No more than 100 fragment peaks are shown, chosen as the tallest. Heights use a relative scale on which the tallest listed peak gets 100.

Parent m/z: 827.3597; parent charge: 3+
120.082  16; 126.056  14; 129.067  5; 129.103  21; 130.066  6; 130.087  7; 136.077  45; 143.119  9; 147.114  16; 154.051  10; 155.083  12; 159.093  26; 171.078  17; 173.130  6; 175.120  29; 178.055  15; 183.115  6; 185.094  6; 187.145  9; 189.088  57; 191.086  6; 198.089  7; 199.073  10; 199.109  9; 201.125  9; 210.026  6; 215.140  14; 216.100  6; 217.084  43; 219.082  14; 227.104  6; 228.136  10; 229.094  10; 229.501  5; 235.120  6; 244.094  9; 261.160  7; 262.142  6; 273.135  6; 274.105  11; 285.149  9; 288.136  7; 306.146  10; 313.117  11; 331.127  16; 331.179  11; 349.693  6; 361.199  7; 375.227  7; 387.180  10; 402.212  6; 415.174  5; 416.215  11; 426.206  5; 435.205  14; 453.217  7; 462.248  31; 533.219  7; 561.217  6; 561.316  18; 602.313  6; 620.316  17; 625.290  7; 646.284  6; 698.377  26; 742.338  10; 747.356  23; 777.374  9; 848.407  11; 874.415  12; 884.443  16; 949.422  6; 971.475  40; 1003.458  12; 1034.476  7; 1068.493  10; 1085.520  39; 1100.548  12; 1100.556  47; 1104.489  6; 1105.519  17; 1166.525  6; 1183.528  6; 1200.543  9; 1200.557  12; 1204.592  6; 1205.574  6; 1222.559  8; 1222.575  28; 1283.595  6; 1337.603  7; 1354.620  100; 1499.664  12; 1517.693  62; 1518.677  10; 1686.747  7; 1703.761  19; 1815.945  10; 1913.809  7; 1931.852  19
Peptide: SEGGLGGNWYAM[Carbamidomethyl]DNSGEHVTWR
ID confidence: 0.60
Precursor neutral mass: 2479.057 Da
Marked peaks:
* 136.077 = imm(Y)
* 159.093 = imm(W)
* 175.120 = y(1)
* 189.088 = a(2)
* 199.073 = b(2)-H2O
* 217.084 = b(2)
* 228.136 = internal-GGL
* 229.094 = internal-GGN
* 244.094 = internal-EGG
* 274.105 = b(3)
* 313.117 = b(4)-H2O
* 331.127 = b(4)
* 349.693 = y(5)++
* 361.199 = y(2)
* 415.174 = internal-GGNW
* 426.206 = b(5)-H2O
* 462.248 = y(3)
* 561.316 = y(4)
* 698.377 = y(5)
* 884.443 = y(7)
* 971.475 = y(8)
* 1068.493 = y(9)-NH3
* 1085.520 = y(9)
* 1183.528 = y(10)-NH3
* 1200.543 = y(10)

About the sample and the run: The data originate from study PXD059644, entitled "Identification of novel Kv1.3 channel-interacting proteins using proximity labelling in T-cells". The sample was prepared from Homo sapiens. The sample: strain: Jurkat clone E6-1; material: cells; medium: RPMI-1640 with 10% FBS. Proteins were subjected to digestion with trypsin. The instrument used was Q Exactive. Note that fragments of known charge are reported as if singly charged.